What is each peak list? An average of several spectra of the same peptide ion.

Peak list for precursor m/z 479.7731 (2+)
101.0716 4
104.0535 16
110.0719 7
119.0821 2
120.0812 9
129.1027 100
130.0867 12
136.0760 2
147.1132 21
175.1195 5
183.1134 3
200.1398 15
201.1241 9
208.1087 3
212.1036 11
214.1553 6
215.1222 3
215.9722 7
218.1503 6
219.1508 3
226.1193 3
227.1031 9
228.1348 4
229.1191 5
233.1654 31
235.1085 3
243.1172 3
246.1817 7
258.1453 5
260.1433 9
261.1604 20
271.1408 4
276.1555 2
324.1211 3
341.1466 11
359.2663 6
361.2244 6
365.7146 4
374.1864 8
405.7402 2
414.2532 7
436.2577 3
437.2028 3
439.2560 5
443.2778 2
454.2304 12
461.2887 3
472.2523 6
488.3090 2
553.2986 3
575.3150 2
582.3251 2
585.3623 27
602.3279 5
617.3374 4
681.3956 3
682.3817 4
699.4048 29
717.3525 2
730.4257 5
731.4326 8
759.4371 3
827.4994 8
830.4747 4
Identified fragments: [(147.1132, "y1"), (246.1817, "y2"), (359.2663, "y3"), (488.3090, "y4"), (585.3623, "y5"), (699.4048, "y6"), (827.4994, "y7"), (414.2532, "y7(2+)"), (260.1433, "b2"), (374.1864, "b3"), (129.1027, "y1-H2O"), (130.0867, "y1-NH3"), (681.3956, "y6-H2O"), (682.3817, "y6-NH3"), (405.7402, "y7-NH3(2+)"), (243.1172, "b2-NH3"), (341.1466, "NPE internal"), (439.2560, "PEIV internal"), (454.2304, "NPEI internal"), (104.0535, "immonium M")]
Putative peptide: MKNPEIVK (confident, 99%)
Monoisotopic mass: 957.5317 Da; Explained intensity: 54%; Backbone bonds with an ion: 7 of 7; Residues whose order the peaks leave open: none

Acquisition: The sample material stems from Escherichia coli. Precursors were fragmented using HCD.